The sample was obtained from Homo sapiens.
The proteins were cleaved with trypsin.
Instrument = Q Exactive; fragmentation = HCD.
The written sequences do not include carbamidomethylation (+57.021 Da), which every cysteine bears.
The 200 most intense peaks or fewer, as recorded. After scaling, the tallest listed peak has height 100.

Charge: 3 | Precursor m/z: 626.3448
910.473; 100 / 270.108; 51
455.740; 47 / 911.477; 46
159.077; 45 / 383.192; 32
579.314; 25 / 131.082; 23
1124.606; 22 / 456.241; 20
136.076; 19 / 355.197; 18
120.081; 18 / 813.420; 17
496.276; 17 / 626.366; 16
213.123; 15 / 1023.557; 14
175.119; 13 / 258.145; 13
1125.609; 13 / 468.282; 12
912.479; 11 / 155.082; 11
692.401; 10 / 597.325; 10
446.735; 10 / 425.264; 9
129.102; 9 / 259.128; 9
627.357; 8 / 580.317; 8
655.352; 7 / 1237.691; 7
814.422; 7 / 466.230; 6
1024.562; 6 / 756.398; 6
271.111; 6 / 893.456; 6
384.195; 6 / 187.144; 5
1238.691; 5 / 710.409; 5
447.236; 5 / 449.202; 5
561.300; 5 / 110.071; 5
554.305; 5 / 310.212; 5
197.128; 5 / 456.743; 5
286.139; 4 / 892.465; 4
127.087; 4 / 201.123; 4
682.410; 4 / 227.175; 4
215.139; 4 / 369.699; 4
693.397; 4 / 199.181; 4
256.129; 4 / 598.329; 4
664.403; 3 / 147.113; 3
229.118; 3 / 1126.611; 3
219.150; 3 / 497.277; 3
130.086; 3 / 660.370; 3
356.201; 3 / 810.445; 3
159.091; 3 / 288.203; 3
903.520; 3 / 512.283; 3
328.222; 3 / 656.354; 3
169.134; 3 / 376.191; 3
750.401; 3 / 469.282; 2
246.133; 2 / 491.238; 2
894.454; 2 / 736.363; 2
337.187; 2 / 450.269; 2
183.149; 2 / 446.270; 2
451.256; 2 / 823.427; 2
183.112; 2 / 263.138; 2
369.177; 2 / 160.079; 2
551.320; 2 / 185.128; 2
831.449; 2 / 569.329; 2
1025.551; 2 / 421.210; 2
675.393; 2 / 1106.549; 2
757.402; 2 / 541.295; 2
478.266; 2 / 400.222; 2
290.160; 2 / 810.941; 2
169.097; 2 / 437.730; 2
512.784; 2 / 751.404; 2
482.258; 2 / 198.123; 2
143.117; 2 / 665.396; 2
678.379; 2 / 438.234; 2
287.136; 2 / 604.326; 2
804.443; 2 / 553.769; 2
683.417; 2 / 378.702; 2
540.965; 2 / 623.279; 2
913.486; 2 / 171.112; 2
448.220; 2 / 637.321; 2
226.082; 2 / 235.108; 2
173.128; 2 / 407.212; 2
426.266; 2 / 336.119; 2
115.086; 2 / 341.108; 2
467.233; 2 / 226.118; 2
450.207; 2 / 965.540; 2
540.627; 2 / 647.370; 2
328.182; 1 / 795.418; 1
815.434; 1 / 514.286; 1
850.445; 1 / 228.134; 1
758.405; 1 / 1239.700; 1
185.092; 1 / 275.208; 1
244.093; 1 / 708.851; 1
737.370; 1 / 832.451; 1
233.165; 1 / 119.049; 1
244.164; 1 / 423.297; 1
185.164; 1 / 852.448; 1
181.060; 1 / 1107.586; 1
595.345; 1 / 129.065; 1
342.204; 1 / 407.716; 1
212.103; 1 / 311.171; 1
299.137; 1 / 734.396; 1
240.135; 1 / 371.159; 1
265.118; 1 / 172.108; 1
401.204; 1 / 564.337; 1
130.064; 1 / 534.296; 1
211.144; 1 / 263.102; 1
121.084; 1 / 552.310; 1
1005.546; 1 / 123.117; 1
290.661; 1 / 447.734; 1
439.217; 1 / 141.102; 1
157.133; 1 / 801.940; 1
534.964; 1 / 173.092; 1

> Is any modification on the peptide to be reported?
Modifications to report: none.

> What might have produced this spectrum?
SAVPGDLLTLPGTTEHLR
Match confidence: very strong

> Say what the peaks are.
[(110.071, "immonium H"), (127.087, "int PG-CO"), (131.082, "a2"), (143.117, "int AV-CO"), (155.082, "int PG"), (159.077, "b2"), (160.079, "b2 isotope"), (169.134, "int VP-CO"), (171.112, "int AV"), (175.119, "y1"), (183.149, "int LP-CO"), (187.144, "int LT-CO"), (197.128, "int VP"), (199.181, "int LL-CO"), (201.123, "int DL-CO"), (211.144, "int LP"), (215.139, "int LT"), (227.175, "int LL"), (229.118, "int DL"), (240.135, "b3-H2O"), (256.129, "int PGT"), (258.145, "b3"), (270.108, "int PGD"), (271.111, "int PGD isotope"), (286.139, "int GDL"), (288.203, "y2"), (310.212, "int LLT-H2O"), (328.182, "y5(2+)"), (328.222, "int LLT"), (337.187, "b4-H2O"), (342.204, "int DLL"), (355.197, "b4"), (356.201, "b4 isotope"), (369.177, "int VPGD"), (369.699, "y6-H2O(2+)"), (378.702, "y6(2+)"), (383.192, "int PGDL"), (384.195, "int PGDL isotope"), (407.212, "y7(2+)"), (407.716, "y7(2+) isotope"), (425.264, "y3"), (426.266, "y3 isotope"), (446.735, "y8-H2O(2+)"), (447.236, "y8-H2O(2+) isotope"), (447.734, "y8-H2O(2+) 2nd isotope"), (455.740, "y8(2+)"), (456.241, "y8(2+) isotope"), (456.743, "y8(2+) 2nd isotope"), (496.276, "int PGDLL"), (497.277, "int PGDLL isotope"), (512.283, "y9(2+)"), (512.784, "y9(2+) isotope"), (540.627, "y15(3+)"), (540.965, "y15(3+) isotope"), (541.295, "y15(3+) 2nd isotope"), (554.305, "y4"), (597.325, "int PGDLLT"), (598.329, "int PGDLLT isotope"), (623.279, "int PGTTEH"), (655.352, "y5"), (656.354, "y5 isotope"), (756.398, "y6"), (757.402, "y6 isotope"), (758.405, "y6 2nd isotope"), (795.418, "b16(2+)"), (810.445, "y15(2+)"), (810.941, "y15(2+) isotope"), (813.420, "y7"), (814.422, "y7 isotope"), (892.465, "y8-H2O"), (893.456, "y8-NH3"), (894.454, "y8-NH3 isotope"), (910.473, "y8"), (911.477, "y8 isotope"), (912.479, "y8 2nd isotope"), (913.486, "y8 3rd isotope"), (1005.546, "y9-H2O"), (1023.557, "y9"), (1024.562, "y9 isotope"), (1107.586, "y10-NH3"), (1124.606, "y10"), (1125.609, "y10 isotope"), (1126.611, "y10 2nd isotope"), (1237.691, "y11"), (1238.691, "y11 isotope"), (1239.700, "y11 2nd isotope")]